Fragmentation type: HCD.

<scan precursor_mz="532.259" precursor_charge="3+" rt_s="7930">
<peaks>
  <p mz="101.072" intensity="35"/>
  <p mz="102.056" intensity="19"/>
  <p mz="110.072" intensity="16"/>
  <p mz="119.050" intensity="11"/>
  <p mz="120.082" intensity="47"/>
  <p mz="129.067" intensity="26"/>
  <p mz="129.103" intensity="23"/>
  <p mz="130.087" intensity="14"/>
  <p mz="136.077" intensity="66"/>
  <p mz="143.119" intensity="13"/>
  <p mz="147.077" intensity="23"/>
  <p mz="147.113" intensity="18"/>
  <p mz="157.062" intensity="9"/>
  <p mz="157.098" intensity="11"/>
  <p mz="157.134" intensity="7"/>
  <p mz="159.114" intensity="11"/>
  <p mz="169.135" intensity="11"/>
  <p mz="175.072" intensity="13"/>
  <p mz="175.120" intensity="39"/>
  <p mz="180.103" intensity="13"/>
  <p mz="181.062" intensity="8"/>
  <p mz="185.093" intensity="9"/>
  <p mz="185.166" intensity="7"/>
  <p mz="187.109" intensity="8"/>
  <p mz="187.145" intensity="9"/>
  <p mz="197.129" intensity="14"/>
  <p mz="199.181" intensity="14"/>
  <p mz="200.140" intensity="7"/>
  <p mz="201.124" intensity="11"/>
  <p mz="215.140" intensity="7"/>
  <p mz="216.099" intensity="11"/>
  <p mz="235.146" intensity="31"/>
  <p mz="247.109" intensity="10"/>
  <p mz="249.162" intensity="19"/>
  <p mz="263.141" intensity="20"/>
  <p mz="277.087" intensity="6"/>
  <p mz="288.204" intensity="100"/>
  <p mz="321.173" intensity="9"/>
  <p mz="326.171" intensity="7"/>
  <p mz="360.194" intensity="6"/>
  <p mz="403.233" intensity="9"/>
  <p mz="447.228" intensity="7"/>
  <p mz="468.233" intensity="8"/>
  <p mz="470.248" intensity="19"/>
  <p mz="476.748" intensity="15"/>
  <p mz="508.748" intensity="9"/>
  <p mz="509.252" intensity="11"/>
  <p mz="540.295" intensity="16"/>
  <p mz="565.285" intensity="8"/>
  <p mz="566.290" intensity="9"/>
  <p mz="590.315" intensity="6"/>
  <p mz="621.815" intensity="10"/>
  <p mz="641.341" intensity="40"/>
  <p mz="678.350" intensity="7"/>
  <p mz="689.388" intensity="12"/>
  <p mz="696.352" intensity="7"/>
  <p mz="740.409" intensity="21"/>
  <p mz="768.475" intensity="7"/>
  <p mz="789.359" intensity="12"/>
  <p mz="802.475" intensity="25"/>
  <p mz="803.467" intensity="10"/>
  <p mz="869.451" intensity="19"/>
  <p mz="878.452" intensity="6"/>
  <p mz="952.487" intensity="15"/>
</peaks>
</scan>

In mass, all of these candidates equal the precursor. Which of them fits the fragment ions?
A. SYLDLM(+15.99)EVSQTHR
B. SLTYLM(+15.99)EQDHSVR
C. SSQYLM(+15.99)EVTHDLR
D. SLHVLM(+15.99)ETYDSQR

Best fit: C
Matches (b and y ions) = 1 for A, 2 for B, 11 for C and 2 for D.

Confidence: confident, 99%
Assignments: [(101.072, "immonium Q"), (102.056, "immonium E"), (110.072, "immonium H"), (136.077, "immonium Y"), (147.077, "a2"), (157.062, "b2-H2O"), (175.072, "b2"), (175.120, "y1"), (288.204, "y2"), (321.173, "y5++"), (403.233, "y3"), (476.748, "y8-CH4SO++"), (508.748, "y8++"), (509.252, "y8++ 13C"), (540.295, "y4"), (565.285, "y9++"), (641.341, "y5"), (740.409, "y6"), (869.451, "y7"), (952.487, "y8-CH4SO")]